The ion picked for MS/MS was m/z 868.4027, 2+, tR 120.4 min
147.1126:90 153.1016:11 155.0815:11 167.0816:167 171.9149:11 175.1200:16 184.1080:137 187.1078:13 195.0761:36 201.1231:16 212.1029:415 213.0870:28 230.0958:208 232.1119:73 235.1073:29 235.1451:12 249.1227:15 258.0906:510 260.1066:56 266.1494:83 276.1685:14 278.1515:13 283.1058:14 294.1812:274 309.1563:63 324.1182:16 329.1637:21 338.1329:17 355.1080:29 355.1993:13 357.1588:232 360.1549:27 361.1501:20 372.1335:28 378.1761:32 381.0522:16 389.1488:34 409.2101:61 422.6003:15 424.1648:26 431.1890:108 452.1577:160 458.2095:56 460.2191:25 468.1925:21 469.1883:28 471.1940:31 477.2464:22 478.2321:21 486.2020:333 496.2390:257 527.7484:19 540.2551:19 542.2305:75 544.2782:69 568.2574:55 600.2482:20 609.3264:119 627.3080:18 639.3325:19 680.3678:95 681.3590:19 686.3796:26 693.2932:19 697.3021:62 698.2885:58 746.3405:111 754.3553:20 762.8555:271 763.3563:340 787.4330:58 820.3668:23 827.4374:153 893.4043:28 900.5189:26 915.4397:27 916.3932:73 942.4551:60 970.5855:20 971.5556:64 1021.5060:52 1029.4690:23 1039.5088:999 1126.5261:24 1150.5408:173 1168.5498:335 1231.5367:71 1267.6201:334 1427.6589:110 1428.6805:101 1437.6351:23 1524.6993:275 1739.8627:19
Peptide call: PNPC[Carbamidomethyl]VEPDFAISDFK
Posterior probability: 0.70
Runners-up: PNPC[Carbamidomethyl]VEPDFALSDFK (prob. 0.25)
These differ only by I and L, which have the same mass.
Fragment assignments under the best match: 1039.5088 -> y9, 258.0906 -> internal PC[Carbamidomethyl], 212.1029 -> b2, 763.3563 -> y13^2 isotope, 1168.5498 -> y10, 1267.6201 -> y11, 486.2020 -> internal PC[Carbamidomethyl]VE, 1524.6993 -> y13, 294.1812 -> y2, 762.8555 -> y13^2, 496.2390 -> y4, 357.1588 -> internal PC[Carbamidomethyl]V, 230.0958 -> internal PC[Carbamidomethyl]-28, 1150.5408 -> y10-18, 452.1577 -> b4-17, 827.4374 -> y7, 184.1080 -> a2, 609.3264 -> y5, 1427.6589 -> y12, 431.1890 -> internal PDFA, 680.3678 -> y6, 147.1126 -> y1, 232.1119 -> internal C[Carbamidomethyl]V-28, 544.2782 -> internal PDFAI, 309.1563 -> b3, 697.3021 -> b6, 409.2101 -> y3, 942.4551 -> y8, 260.1066 -> internal C[Carbamidomethyl]V, 568.2574 -> b5, 1021.5060 -> y9-18, 195.0761 -> b2-17, 389.1488 -> internal C[Carbamidomethyl]VE, 372.1335 -> internal NPC[Carbamidomethyl], 469.1883 -> b4, 213.0870 -> internal PD, 360.1549 -> internal PDF, 478.2321 -> y4-18, 201.1231 -> internal IS, 276.1685 -> y2-18

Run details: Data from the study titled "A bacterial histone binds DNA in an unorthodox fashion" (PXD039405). Experimental condition: organism: Bdellovibrio bacteriovorus; material: cells; extract: whole cell extract; method: Q Exactive, HCD, 120 min gradient. Proteins were cut into peptides with trypsin. Acquired with HCD fragmentation.